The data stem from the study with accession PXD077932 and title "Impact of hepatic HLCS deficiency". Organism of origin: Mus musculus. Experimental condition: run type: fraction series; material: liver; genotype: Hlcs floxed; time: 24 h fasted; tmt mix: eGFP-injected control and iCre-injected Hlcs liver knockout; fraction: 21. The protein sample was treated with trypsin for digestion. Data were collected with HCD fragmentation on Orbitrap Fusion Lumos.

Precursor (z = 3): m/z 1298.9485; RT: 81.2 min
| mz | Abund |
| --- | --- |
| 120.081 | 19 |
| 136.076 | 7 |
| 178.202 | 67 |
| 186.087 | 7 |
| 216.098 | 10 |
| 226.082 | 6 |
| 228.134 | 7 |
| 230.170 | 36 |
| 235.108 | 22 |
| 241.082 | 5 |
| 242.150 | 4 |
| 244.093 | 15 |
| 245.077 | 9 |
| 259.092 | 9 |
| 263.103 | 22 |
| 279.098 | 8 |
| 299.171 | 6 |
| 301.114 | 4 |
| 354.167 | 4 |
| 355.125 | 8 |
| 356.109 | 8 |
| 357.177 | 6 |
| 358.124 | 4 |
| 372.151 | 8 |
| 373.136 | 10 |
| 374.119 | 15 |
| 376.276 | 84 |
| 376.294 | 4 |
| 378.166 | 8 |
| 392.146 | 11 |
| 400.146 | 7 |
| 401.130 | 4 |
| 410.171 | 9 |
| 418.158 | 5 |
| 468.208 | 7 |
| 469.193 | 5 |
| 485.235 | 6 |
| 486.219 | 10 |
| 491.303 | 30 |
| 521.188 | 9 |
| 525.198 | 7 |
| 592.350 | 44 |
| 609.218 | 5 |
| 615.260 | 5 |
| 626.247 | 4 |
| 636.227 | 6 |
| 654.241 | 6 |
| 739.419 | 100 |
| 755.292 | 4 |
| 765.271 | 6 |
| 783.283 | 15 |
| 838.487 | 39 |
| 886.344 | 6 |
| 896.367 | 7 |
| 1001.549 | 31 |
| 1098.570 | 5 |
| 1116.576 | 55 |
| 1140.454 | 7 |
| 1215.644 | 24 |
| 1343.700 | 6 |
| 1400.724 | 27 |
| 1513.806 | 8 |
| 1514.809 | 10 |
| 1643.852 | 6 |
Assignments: 376.276 is y1 | 491.303 is y2 | 592.350 is y3 | 739.419 is y4 | 838.487 is y5 | 1001.549 is y6 | 1116.576 is y7 | 1215.644 is y8 | 1343.700 is y9 | 1400.724 is y10 | 1513.806 is y11 | 263.103 is b2 | 410.171 is b3 | 525.198 is b4 | 654.241 is b5 | 783.283 is b6 | 896.367 is b7 | 1098.570 is y7-H2O | 636.227 is b5-H2O | 765.271 is b6-H2O | 235.108 is a2 | 626.247 is a5 | 755.292 is a6 | 186.087 is internal GQ | 216.098 is internal NT | 226.082 is internal NE-H2O | 228.134 is internal IN | 241.082 is internal EE-H2O | 242.150 is internal GAL | 244.093 is internal NE | 245.077 is internal DE | 259.092 is internal EE | 279.098 is internal DY | 299.171 is internal LGQ | 301.114 is internal NEG | 355.125 is internal NEE-H2O | 356.109 is internal DEE-H2O | 357.177 is internal EIN | 372.151 is internal NEGA | 373.136 is internal NEE | 374.119 is internal DEE | 378.166 is internal VDY | 392.146 is internal FDE | 418.158 is internal NTSD | 486.219 is internal EEIN | 521.188 is internal FDEE | 120.081 is Imm-F | 136.076 is Imm-Y | 230.170 is cleaved tag | 1514.809 is y11 iso1
Possible sequences:
1. DFFDEEINEGALVNTSDLNEELGQVDYVFTDK(tmt) (99%)
PTMs: a TMT 6/10/11-plex tag on K32
Calculated monoisotopic mass: 3893.8210 Da
Source protein: Phospholipid-transporting ATPase 11C (Atp11c, Q9QZW0)
Precursor neutral mass: 3893.824 Da
Residues the ladder does not order: D1-F2, N8-E21